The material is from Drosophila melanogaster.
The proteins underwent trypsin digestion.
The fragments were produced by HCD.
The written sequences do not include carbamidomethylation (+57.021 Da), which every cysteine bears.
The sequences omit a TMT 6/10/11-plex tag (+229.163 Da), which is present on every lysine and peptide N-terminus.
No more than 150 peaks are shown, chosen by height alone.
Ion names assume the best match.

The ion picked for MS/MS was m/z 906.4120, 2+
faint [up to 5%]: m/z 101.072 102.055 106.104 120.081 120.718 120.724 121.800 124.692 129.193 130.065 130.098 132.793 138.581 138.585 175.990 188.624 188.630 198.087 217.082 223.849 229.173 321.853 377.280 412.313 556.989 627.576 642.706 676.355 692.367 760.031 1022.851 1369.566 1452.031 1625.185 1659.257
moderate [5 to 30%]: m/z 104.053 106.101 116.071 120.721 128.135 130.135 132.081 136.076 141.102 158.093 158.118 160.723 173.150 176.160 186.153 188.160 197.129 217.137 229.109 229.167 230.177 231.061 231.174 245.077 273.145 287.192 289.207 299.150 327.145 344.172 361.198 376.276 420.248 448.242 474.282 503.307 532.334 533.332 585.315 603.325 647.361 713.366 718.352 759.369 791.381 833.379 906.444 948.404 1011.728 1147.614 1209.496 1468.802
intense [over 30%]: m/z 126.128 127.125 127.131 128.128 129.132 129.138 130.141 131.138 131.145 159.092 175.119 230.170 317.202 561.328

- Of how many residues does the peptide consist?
  The peptide has 13 residues.

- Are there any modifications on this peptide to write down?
  No, none to report.

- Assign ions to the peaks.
  102.06 Imm-E, 104.05 Imm-M, 126.13 reporter ion, 127.13 reporter ion, 127.13 reporter ion, 128.13 reporter ion, 128.14 reporter ion, 129.13 reporter ion, 129.14 reporter ion, 130.14 reporter ion, 130.14 reporter ion, 131.14 reporter ion, 131.15 reporter ion, 158.09 y1-NH3, 159.09 Imm-W, 175.12 y1, 230.17 intact tag, 231.17 intact tag isotope, 289.21 a1, 317.20 b1, 344.17 y2-NH3, 361.20 y2, 420.25 a2, 448.24 b2, 474.28 y3, 561.33 b3, 585.32 y4-H2O, 603.33 y4, 692.37 b4, 718.35 y5, 833.38 y6, 948.40 y7, 1209.50 b9

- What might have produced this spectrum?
  SMLMGDDDDELWR - firm, 99%